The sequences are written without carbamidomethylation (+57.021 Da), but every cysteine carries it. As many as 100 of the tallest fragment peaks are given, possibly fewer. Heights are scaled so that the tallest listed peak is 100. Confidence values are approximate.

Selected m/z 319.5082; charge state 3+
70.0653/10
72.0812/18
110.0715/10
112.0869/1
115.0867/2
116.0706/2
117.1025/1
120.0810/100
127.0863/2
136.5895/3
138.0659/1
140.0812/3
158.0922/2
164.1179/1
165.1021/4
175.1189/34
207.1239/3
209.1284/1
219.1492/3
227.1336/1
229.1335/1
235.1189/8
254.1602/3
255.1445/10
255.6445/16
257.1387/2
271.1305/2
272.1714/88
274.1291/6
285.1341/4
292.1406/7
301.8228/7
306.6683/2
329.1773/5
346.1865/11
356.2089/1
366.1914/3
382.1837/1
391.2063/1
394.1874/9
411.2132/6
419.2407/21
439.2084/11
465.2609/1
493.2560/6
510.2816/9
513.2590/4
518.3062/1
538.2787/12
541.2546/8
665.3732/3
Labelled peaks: y1 +R (175.1189), y2 +P (272.1714), y2^2 (136.5895), y3 +F (419.2407), y4 +V (518.3062), y5 +F (665.3732), b3 +GPH (292.1406), b4 +F (439.2084), b5 +V (538.2787), y1-17 (158.0922), y2-18 (254.1602), y2-17 (255.1445), b3-18 (274.1291), a2 (127.0863), a4 (411.2132), a5 (510.2816), internal PH-28 (207.1239), internal PH (235.1189), internal HF-28 (257.1387), internal HF (285.1341), Imm-P (70.0653), Imm-V (72.0812), Imm-H (110.0715), Imm-R-17 (112.0869), Imm-F (120.0810)
Peptide candidates:
* GPHFVFPR | 0.99
Theoretical neutral mass: 955.5028 Da
Error: -0.1 ppm
Explained intensity: 79%
Backbone bonds with an ion: 5 of 7
From protein: Uncharacterized protein (SMACR_02208, A0A8S8ZUU3)
Location: 328-335
Protein's organism: Sordaria macrospora

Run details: Sample species: Sordaria macrospora. Digest: trypsin.